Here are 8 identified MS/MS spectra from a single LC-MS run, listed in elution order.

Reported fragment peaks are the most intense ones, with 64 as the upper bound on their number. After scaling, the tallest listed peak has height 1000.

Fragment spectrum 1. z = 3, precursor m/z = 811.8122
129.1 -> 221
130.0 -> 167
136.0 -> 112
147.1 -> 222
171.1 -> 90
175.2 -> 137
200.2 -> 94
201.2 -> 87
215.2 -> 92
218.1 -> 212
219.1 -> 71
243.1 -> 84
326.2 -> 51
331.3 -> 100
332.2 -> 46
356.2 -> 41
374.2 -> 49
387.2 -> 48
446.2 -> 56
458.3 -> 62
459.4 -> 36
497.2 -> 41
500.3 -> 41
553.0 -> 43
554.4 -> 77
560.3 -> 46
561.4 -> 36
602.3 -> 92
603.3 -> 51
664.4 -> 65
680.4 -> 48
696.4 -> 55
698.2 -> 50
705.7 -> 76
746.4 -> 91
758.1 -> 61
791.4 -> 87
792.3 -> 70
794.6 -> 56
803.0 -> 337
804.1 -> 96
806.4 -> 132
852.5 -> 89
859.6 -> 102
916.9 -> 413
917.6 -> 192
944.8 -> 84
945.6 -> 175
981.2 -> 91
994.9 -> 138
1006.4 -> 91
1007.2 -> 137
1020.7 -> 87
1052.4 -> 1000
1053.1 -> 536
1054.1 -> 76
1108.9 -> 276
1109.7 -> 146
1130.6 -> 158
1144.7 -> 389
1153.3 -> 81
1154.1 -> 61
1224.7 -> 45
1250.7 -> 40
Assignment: LLNRLIEPTRGQVLIDGVDIAK [90%]
Fragment matches:
129.1 -> 221 y1-H2O+
130.0 -> 167 none
136.0 -> 112 none
147.1 -> 222 y1+
171.1 -> 90 b3++
175.2 -> 137 none
200.2 -> 94 y2-H2O+
201.2 -> 87 none
215.2 -> 92 none
218.1 -> 212 y2+
219.1 -> 71 none
243.1 -> 84 none
326.2 -> 51 none
331.3 -> 100 y3+
332.2 -> 46 none
356.2 -> 41 none
374.2 -> 49 none
387.2 -> 48 none
446.2 -> 56 y4+
458.3 -> 62 none
459.4 -> 36 none
497.2 -> 41 b4+
500.3 -> 41 none
553.0 -> 43 none
554.4 -> 77 none
560.3 -> 46 none
561.4 -> 36 none
602.3 -> 92 y6+
603.3 -> 51 none
664.4 -> 65 none
680.4 -> 48 none
696.4 -> 55 b12++
698.2 -> 50 none
705.7 -> 76 none
746.4 -> 91 b13++
758.1 -> 61 none
791.4 -> 87 y15++
792.3 -> 70 none
794.6 -> 56 none
803.0 -> 337 none
804.1 -> 96 none
806.4 -> 132 none
852.5 -> 89 b7+
859.6 -> 102 none
916.9 -> 413 b16++
917.6 -> 192 none
944.8 -> 84 b17++
945.6 -> 175 none
981.2 -> 91 none
994.9 -> 138 b18++
1006.4 -> 91 none
1007.2 -> 137 none
1020.7 -> 87 none
1052.4 -> 1000 b19++
1053.1 -> 536 none
1054.1 -> 76 none
1108.9 -> 276 b20++
1109.7 -> 146 none
1130.6 -> 158 none
1144.7 -> 389 none
1153.3 -> 81 none
1154.1 -> 61 none
1224.7 -> 45 none
1250.7 -> 40 none

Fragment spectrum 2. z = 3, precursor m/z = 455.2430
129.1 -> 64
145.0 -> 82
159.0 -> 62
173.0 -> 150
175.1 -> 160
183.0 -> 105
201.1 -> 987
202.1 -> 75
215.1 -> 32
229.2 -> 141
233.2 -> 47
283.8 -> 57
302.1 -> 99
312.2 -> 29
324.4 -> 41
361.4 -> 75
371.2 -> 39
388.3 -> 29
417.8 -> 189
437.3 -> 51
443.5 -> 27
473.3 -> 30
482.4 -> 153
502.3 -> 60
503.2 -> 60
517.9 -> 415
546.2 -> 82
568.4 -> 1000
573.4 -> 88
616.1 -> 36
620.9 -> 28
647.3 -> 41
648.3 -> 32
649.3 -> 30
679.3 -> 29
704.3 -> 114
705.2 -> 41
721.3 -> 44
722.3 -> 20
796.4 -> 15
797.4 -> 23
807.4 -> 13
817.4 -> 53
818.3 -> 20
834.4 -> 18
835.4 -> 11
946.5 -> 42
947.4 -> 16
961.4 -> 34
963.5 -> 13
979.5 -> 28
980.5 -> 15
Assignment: DLTAEIWFGRR [99%]
Fragment matches:
129.1 -> 64 none
145.0 -> 82 none
159.0 -> 62 imm. W
173.0 -> 150 none
175.1 -> 160 y1+
183.0 -> 105 none
201.1 -> 987 a2+
202.1 -> 75 none
215.1 -> 32 none
229.2 -> 141 b2+
233.2 -> 47 none
283.8 -> 57 none
302.1 -> 99 a3+
312.2 -> 29 b3-H2O+
324.4 -> 41 none
361.4 -> 75 y5++
371.2 -> 39 y3-NH3+
388.3 -> 29 y3+
417.8 -> 189 y6++
437.3 -> 51 none
443.5 -> 27 none
473.3 -> 30 none
482.4 -> 153 y7++
502.3 -> 60 none
503.2 -> 60 none
517.9 -> 415 y8++
546.2 -> 82 none
568.4 -> 1000 y9++
573.4 -> 88 none
616.1 -> 36 none
620.9 -> 28 none
647.3 -> 41 none
648.3 -> 32 none
649.3 -> 30 none
679.3 -> 29 none
704.3 -> 114 y5-NH3+
705.2 -> 41 y5-NH3+ M+1
721.3 -> 44 y5+
722.3 -> 20 y5+ M+1
796.4 -> 15 none
797.4 -> 23 none
807.4 -> 13 none
817.4 -> 53 y6-NH3+
818.3 -> 20 y6-NH3+ M+1
834.4 -> 18 y6+
835.4 -> 11 y6+ M+1
946.5 -> 42 y7-NH3+
947.4 -> 16 y7-NH3+ M+1
961.4 -> 34 none
963.5 -> 13 y7+
979.5 -> 28 none
980.5 -> 15 none

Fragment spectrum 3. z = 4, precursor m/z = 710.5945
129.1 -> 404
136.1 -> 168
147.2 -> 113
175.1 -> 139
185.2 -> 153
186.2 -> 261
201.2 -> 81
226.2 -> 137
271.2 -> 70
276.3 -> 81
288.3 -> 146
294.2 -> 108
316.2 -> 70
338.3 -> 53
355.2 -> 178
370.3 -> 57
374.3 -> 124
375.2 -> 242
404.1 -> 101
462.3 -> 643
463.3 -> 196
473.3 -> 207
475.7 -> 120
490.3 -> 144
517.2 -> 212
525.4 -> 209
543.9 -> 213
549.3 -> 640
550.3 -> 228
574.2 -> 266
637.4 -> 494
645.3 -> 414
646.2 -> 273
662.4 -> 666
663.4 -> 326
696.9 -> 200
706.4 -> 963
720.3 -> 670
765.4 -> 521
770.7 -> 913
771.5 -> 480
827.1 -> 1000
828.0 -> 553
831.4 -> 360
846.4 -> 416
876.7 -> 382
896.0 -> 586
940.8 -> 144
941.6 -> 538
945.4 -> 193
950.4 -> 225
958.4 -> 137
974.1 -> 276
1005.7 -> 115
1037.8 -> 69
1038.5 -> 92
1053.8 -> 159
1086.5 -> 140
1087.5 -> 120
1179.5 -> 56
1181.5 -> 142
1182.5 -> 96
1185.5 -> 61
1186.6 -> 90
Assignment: MRFGIDMNTDHTLEEVGKQFDVTR [99%]
Fragment matches:
129.1 -> 404 none
136.1 -> 168 none
147.2 -> 113 none
175.1 -> 139 y1+
185.2 -> 153 none
186.2 -> 261 none
201.2 -> 81 none
226.2 -> 137 none
271.2 -> 70 b2-NH3+
276.3 -> 81 y2+
288.3 -> 146 b2+
294.2 -> 108 none
316.2 -> 70 none
338.3 -> 53 none
355.2 -> 178 none
370.3 -> 57 none
374.3 -> 124 none
375.2 -> 242 y3+
404.1 -> 101 none
462.3 -> 643 none
463.3 -> 196 none
473.3 -> 207 y4-NH3+
475.7 -> 120 y8++
490.3 -> 144 y4+
517.2 -> 212 none
525.4 -> 209 y9++
543.9 -> 213 none
549.3 -> 640 none
550.3 -> 228 none
574.2 -> 266 none
637.4 -> 494 y5+
645.3 -> 414 none
646.2 -> 273 none
662.4 -> 666 none
663.4 -> 326 none
696.9 -> 200 none
706.4 -> 963 parent-H2O++++
720.3 -> 670 b6+
765.4 -> 521 y6+
770.7 -> 913 none
771.5 -> 480 none
827.1 -> 1000 none
828.0 -> 553 none
831.4 -> 360 b14++
846.4 -> 416 none
876.7 -> 382 none
896.0 -> 586 b15++
940.8 -> 144 none
941.6 -> 538 none
945.4 -> 193 b16++
950.4 -> 225 y8+
958.4 -> 137 none
974.1 -> 276 b17++
1005.7 -> 115 none
1037.8 -> 69 b18++
1038.5 -> 92 none
1053.8 -> 159 none
1086.5 -> 140 none
1087.5 -> 120 none
1179.5 -> 56 none
1181.5 -> 142 b10+
1182.5 -> 96 b10+ M+1
1185.5 -> 61 none
1186.6 -> 90 none

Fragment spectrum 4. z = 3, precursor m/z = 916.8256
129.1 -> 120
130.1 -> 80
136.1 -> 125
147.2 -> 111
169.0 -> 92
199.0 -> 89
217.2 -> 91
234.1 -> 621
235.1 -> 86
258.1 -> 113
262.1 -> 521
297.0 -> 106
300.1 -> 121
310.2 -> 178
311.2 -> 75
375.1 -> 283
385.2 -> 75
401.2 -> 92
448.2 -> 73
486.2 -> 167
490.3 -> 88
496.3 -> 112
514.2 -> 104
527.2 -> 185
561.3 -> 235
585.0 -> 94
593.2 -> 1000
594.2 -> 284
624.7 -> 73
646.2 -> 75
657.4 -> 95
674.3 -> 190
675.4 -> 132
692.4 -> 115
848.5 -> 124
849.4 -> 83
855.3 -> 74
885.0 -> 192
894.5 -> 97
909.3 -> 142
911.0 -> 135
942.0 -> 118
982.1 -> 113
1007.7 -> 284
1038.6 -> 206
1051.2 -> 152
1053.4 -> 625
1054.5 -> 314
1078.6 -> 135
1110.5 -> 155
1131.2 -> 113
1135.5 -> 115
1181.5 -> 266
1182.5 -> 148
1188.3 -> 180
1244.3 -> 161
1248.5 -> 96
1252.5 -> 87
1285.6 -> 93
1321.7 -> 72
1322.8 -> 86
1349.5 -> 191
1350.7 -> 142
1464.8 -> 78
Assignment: NFIDAIIKEKINPAGAPTYVPGEYK [99%]
Fragment matches:
129.1 -> 120 y1-H2O+
130.1 -> 80 none
136.1 -> 125 imm. Y
147.2 -> 111 y1+
169.0 -> 92 none
199.0 -> 89 none
217.2 -> 91 none
234.1 -> 621 a2+
235.1 -> 86 none
258.1 -> 113 none
262.1 -> 521 b2+
297.0 -> 106 none
300.1 -> 121 none
310.2 -> 178 y2+
311.2 -> 75 none
375.1 -> 283 b3+
385.2 -> 75 none
401.2 -> 92 none
448.2 -> 73 none
486.2 -> 167 none
490.3 -> 88 b4+
496.3 -> 112 y4+
514.2 -> 104 none
527.2 -> 185 y9++
561.3 -> 235 b5+
585.0 -> 94 none
593.2 -> 1000 y5+
594.2 -> 284 y5+ M+1
624.7 -> 73 none
646.2 -> 75 a6+
657.4 -> 95 b6-NH3+
674.3 -> 190 b6+
675.4 -> 132 none
692.4 -> 115 y6+
848.5 -> 124 b16++
849.4 -> 83 none
855.3 -> 74 y7+
885.0 -> 192 none
894.5 -> 97 none
909.3 -> 142 none
911.0 -> 135 parent-H2O+++
942.0 -> 118 none
982.1 -> 113 none
1007.7 -> 284 none
1038.6 -> 206 y19++
1051.2 -> 152 none
1053.4 -> 625 y9+
1054.5 -> 314 y9+ M+1
1078.6 -> 135 b20++
1110.5 -> 155 none
1131.2 -> 113 none
1135.5 -> 115 none
1181.5 -> 266 y11+
1182.5 -> 148 y11+ M+1
1188.3 -> 180 none
1244.3 -> 161 y23++
1248.5 -> 96 none
1252.5 -> 87 y12+
1285.6 -> 93 b11+
1321.7 -> 72 none
1322.8 -> 86 none
1349.5 -> 191 y13+
1350.7 -> 142 y13+ M+1
1464.8 -> 78 none

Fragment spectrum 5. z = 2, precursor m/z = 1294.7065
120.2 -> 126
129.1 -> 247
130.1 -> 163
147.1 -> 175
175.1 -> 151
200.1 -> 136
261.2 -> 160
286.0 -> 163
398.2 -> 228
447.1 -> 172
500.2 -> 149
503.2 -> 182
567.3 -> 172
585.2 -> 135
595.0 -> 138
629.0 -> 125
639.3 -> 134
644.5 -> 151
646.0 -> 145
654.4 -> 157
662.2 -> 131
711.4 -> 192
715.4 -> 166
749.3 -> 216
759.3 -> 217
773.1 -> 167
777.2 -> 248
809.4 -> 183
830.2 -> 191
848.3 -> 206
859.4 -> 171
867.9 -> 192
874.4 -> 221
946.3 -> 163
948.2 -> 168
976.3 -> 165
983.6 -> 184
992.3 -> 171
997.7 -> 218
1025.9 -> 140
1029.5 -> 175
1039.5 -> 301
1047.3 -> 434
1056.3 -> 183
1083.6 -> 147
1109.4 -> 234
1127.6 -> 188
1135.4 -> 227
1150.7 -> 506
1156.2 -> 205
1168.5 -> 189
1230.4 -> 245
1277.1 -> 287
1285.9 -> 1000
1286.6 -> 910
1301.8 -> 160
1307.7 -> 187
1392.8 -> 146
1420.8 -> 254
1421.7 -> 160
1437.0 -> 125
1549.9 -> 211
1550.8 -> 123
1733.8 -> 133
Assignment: QALRQLVEQQILESIQGSGTYVK [90%]
Fragment matches:
120.2 -> 126 none
129.1 -> 247 y1-H2O+
130.1 -> 163 none
147.1 -> 175 y1+
175.1 -> 151 none
200.1 -> 136 b2+
261.2 -> 160 none
286.0 -> 163 none
398.2 -> 228 none
447.1 -> 172 none
500.2 -> 149 none
503.2 -> 182 none
567.3 -> 172 y5+
585.2 -> 135 none
595.0 -> 138 none
629.0 -> 125 none
639.3 -> 134 none
644.5 -> 151 none
646.0 -> 145 none
654.4 -> 157 y6+
662.2 -> 131 none
711.4 -> 192 y7+
715.4 -> 166 none
749.3 -> 216 none
759.3 -> 217 none
773.1 -> 167 none
777.2 -> 248 none
809.4 -> 183 b7+
830.2 -> 191 none
848.3 -> 206 none
859.4 -> 171 none
867.9 -> 192 none
874.4 -> 221 none
946.3 -> 163 none
948.2 -> 168 none
976.3 -> 165 none
983.6 -> 184 none
992.3 -> 171 none
997.7 -> 218 none
1025.9 -> 140 none
1029.5 -> 175 none
1039.5 -> 301 y10+
1047.3 -> 434 none
1056.3 -> 183 none
1083.6 -> 147 none
1109.4 -> 234 none
1127.6 -> 188 none
1135.4 -> 227 none
1150.7 -> 506 none
1156.2 -> 205 none
1168.5 -> 189 y11+
1230.4 -> 245 none
1277.1 -> 287 none
1285.9 -> 1000 parent-H2O++
1286.6 -> 910 parent-NH3++
1301.8 -> 160 none
1307.7 -> 187 b11+
1392.8 -> 146 a12+
1420.8 -> 254 b12+
1421.7 -> 160 b12+ M+1
1437.0 -> 125 none
1549.9 -> 211 b13+
1550.8 -> 123 b13+ M+1
1733.8 -> 133 none

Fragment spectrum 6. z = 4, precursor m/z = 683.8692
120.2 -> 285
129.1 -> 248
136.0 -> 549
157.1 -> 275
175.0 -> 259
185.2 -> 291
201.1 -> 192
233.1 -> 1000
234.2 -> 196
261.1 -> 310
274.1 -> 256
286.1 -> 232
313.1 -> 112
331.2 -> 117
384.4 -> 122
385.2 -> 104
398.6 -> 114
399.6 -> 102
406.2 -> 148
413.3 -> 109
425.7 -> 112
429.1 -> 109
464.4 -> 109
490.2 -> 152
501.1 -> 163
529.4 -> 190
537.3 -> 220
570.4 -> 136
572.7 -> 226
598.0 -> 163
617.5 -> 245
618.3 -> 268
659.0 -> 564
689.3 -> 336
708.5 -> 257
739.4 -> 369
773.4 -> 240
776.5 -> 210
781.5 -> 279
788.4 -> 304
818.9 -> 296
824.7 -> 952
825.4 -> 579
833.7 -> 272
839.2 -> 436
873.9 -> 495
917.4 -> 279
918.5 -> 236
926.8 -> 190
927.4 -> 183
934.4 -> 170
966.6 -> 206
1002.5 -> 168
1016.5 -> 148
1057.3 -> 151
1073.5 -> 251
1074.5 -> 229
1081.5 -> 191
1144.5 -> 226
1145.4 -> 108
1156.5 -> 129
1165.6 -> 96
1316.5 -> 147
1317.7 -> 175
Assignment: LFGSIGTRDIADAVTAAGVEVAKSEVR [99%]
Fragment matches:
120.2 -> 285 imm. F
129.1 -> 248 none
136.0 -> 549 none
157.1 -> 275 y1-H2O+
175.0 -> 259 y1+
185.2 -> 291 none
201.1 -> 192 none
233.1 -> 1000 a2+
234.2 -> 196 none
261.1 -> 310 b2+
274.1 -> 256 y2+
286.1 -> 232 none
313.1 -> 112 none
331.2 -> 117 none
384.4 -> 122 none
385.2 -> 104 none
398.6 -> 114 none
399.6 -> 102 none
406.2 -> 148 none
413.3 -> 109 none
425.7 -> 112 none
429.1 -> 109 none
464.4 -> 109 none
490.2 -> 152 y4+
501.1 -> 163 none
529.4 -> 190 none
537.3 -> 220 y10++
570.4 -> 136 none
572.7 -> 226 y11++
598.0 -> 163 none
617.5 -> 245 none
618.3 -> 268 y5+
659.0 -> 564 y13++
689.3 -> 336 y6+
708.5 -> 257 y14++
739.4 -> 369 y22+++
773.4 -> 240 none
776.5 -> 210 none
781.5 -> 279 none
788.4 -> 304 y7+
818.9 -> 296 none
824.7 -> 952 y25+++
825.4 -> 579 none
833.7 -> 272 none
839.2 -> 436 none
873.9 -> 495 y26+++
917.4 -> 279 y8+
918.5 -> 236 none
926.8 -> 190 none
927.4 -> 183 none
934.4 -> 170 none
966.6 -> 206 none
1002.5 -> 168 none
1016.5 -> 148 y9+
1057.3 -> 151 none
1073.5 -> 251 y10+
1074.5 -> 229 none
1081.5 -> 191 none
1144.5 -> 226 y11+
1145.4 -> 108 y11+ M+1
1156.5 -> 129 none
1165.6 -> 96 b24++
1316.5 -> 147 none
1317.7 -> 175 b13+

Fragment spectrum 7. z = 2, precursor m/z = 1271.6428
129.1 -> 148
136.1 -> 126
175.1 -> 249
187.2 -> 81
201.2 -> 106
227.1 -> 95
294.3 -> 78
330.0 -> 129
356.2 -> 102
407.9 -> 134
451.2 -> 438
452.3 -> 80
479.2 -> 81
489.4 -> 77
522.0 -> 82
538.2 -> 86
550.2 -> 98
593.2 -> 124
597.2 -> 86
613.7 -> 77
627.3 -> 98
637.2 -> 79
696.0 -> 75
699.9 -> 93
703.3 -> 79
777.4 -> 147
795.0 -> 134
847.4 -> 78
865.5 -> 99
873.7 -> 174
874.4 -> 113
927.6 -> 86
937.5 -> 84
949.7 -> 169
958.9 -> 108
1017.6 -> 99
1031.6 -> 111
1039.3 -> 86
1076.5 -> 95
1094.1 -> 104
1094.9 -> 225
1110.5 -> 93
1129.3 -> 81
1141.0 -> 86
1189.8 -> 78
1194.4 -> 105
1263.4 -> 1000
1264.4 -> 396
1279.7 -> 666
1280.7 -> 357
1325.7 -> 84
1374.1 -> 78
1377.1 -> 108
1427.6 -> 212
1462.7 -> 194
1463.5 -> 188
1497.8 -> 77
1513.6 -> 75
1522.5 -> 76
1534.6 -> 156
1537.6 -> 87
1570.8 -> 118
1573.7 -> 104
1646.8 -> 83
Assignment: ILEITPERVIDFSGNYEDYLR [90%]
Fragment matches:
129.1 -> 148 none
136.1 -> 126 imm. Y
175.1 -> 249 y1+
187.2 -> 81 none
201.2 -> 106 none
227.1 -> 95 b2+
294.3 -> 78 none
330.0 -> 129 none
356.2 -> 102 b3+
407.9 -> 134 none
451.2 -> 438 y3+
452.3 -> 80 y3+ M+1
479.2 -> 81 none
489.4 -> 77 none
522.0 -> 82 none
538.2 -> 86 none
550.2 -> 98 none
593.2 -> 124 none
597.2 -> 86 none
613.7 -> 77 none
627.3 -> 98 none
637.2 -> 79 none
696.0 -> 75 none
699.9 -> 93 none
703.3 -> 79 none
777.4 -> 147 none
795.0 -> 134 none
847.4 -> 78 none
865.5 -> 99 none
873.7 -> 174 none
874.4 -> 113 none
927.6 -> 86 none
937.5 -> 84 none
949.7 -> 169 none
958.9 -> 108 none
1017.6 -> 99 none
1031.6 -> 111 none
1039.3 -> 86 none
1076.5 -> 95 none
1094.1 -> 104 y18++
1094.9 -> 225 none
1110.5 -> 93 none
1129.3 -> 81 none
1141.0 -> 86 none
1189.8 -> 78 none
1194.4 -> 105 none
1263.4 -> 1000 none
1264.4 -> 396 none
1279.7 -> 666 b11+
1280.7 -> 357 b11+ M+1
1325.7 -> 84 none
1374.1 -> 78 none
1377.1 -> 108 none
1427.6 -> 212 none
1462.7 -> 194 none
1463.5 -> 188 none
1497.8 -> 77 none
1513.6 -> 75 b13+
1522.5 -> 76 none
1534.6 -> 156 none
1537.6 -> 87 none
1570.8 -> 118 b14+
1573.7 -> 104 y13-NH3+
1646.8 -> 83 none

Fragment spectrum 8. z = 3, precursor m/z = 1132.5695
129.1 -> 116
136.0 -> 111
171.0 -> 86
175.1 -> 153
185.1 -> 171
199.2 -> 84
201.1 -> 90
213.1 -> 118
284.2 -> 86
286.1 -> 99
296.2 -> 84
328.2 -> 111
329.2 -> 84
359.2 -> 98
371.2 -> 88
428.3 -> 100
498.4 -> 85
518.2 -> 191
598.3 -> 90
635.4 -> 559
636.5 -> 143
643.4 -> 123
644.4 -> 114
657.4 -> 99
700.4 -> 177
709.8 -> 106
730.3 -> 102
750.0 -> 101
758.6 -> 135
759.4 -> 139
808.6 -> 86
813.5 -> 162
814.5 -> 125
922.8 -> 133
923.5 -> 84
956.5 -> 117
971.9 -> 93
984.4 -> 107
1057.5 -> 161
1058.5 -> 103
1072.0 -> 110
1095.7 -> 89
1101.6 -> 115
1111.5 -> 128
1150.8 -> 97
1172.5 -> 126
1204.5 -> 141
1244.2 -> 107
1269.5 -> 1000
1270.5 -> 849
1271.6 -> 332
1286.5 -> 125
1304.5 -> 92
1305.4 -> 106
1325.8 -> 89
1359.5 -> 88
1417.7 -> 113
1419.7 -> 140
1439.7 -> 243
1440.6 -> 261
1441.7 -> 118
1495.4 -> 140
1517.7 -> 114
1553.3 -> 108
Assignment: MAEQSLEAGHYSLVVLDLGLPDEDGLHFLAR [90%]
Fragment matches:
129.1 -> 116 none
136.0 -> 111 imm. Y
171.0 -> 86 none
175.1 -> 153 y1+
185.1 -> 171 none
199.2 -> 84 none
201.1 -> 90 none
213.1 -> 118 none
284.2 -> 86 none
286.1 -> 99 none
296.2 -> 84 none
328.2 -> 111 none
329.2 -> 84 none
359.2 -> 98 y3+
371.2 -> 88 none
428.3 -> 100 none
498.4 -> 85 none
518.2 -> 191 none
598.3 -> 90 none
635.4 -> 559 y11++
636.5 -> 143 none
643.4 -> 123 y5+
644.4 -> 114 none
657.4 -> 99 none
700.4 -> 177 none
709.8 -> 106 none
730.3 -> 102 none
750.0 -> 101 none
758.6 -> 135 none
759.4 -> 139 none
808.6 -> 86 b15++
813.5 -> 162 y7+
814.5 -> 125 none
922.8 -> 133 none
923.5 -> 84 none
956.5 -> 117 none
971.9 -> 93 none
984.4 -> 107 none
1057.5 -> 161 y9+
1058.5 -> 103 y9+ M+1
1072.0 -> 110 none
1095.7 -> 89 none
1101.6 -> 115 none
1111.5 -> 128 none
1150.8 -> 97 none
1172.5 -> 126 y10+
1204.5 -> 141 none
1244.2 -> 107 none
1269.5 -> 1000 y11+
1270.5 -> 849 y11+ M+1
1271.6 -> 332 none
1286.5 -> 125 b12-H2O+
1304.5 -> 92 b12+
1305.4 -> 106 none
1325.8 -> 89 none
1359.5 -> 88 none
1417.7 -> 113 b13+
1419.7 -> 140 none
1439.7 -> 243 y13+
1440.6 -> 261 y13+ M+1
1441.7 -> 118 none
1495.4 -> 140 none
1517.7 -> 114 none
1553.3 -> 108 none

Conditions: Protease for the digest: trypsin. Spectra were recorded on Orbitrap Fusion using HCD fragmentation. Expect fragment mass errors of up to 0.5 m/z.